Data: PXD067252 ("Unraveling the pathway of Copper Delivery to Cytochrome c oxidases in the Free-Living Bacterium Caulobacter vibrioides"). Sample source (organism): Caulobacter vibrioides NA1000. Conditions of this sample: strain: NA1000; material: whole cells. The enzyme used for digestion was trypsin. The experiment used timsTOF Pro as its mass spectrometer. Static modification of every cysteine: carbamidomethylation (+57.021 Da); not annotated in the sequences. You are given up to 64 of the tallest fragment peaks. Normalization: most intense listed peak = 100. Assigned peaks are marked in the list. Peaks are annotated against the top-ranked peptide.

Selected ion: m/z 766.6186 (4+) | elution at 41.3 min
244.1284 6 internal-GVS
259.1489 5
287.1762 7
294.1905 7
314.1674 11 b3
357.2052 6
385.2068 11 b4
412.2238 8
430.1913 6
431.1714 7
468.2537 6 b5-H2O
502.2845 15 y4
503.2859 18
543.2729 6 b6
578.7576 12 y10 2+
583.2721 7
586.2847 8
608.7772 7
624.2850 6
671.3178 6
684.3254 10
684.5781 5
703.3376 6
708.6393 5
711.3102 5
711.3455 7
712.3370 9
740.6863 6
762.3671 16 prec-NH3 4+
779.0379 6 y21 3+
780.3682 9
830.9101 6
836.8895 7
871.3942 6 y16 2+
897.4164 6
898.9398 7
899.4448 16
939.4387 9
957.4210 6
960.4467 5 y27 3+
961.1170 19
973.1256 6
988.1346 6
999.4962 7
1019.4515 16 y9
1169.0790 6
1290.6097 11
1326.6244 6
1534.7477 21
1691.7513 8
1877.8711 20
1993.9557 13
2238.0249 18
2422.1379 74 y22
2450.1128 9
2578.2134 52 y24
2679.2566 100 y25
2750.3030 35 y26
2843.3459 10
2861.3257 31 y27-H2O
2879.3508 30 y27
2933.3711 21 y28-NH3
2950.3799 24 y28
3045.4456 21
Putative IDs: {"LAEATGVSVEDIHAWTLGGHGDDMVPMVR": "90%"}
Mods: none
Chemical formula: C132H207N37O43S2
Monoisotopic mass: 3062.4590 Da
Explained intensity: 55%
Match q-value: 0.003
From protein: Malate dehydrogenase (mdh, B8GVT2)
Position in protein: 157-185
Measured neutral mass: 3062.445 Da
Order taken from the database: V9-H13, A14-G19, G21-V25, P26-R29